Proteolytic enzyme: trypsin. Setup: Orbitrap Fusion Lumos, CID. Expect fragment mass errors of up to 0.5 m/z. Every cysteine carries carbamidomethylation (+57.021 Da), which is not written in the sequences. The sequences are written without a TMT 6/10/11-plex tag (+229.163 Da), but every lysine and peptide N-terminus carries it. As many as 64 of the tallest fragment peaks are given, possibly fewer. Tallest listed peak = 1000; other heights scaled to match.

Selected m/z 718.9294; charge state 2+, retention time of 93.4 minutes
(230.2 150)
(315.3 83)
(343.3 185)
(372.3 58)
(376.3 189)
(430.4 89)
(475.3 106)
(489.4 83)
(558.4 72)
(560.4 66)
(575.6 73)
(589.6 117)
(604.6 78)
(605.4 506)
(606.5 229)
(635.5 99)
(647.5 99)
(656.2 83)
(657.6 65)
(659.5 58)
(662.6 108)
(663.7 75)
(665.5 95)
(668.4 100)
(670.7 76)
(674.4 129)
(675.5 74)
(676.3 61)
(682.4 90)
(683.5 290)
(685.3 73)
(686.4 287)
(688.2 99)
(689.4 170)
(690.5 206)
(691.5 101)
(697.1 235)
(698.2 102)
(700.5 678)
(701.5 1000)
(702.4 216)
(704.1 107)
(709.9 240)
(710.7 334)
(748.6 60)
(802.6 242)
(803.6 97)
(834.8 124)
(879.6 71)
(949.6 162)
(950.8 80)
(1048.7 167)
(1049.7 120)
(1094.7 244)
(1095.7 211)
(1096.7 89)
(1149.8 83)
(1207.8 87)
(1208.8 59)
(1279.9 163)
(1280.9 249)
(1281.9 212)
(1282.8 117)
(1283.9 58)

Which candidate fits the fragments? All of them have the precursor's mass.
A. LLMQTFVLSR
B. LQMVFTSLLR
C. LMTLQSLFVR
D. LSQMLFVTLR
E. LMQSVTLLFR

Result: D, LSQMLFVTLR. Per candidate, the matched b and y ions number 2 for A, 6 for B, 4 for C, 12 for D and 4 for E.

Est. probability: 99%
What each peak is:
m/z 635.5: y5
m/z 748.6: y6
m/z 879.6: y7
m/z 1094.7: y9
m/z 343.3: b1
m/z 430.4: b2
m/z 558.4: b3
m/z 689.4: b4
m/z 802.6: b5
m/z 949.6: b6
m/z 1048.7: b7
m/z 1149.8: b8
m/z 372.3: y3-NH3
m/z 315.3: a1
m/z 709.9: precursor-H2O^2
m/z 803.6: b5 13C
m/z 950.8: b6 13C
m/z 1049.7: b7 13C
m/z 1095.7: y9 13C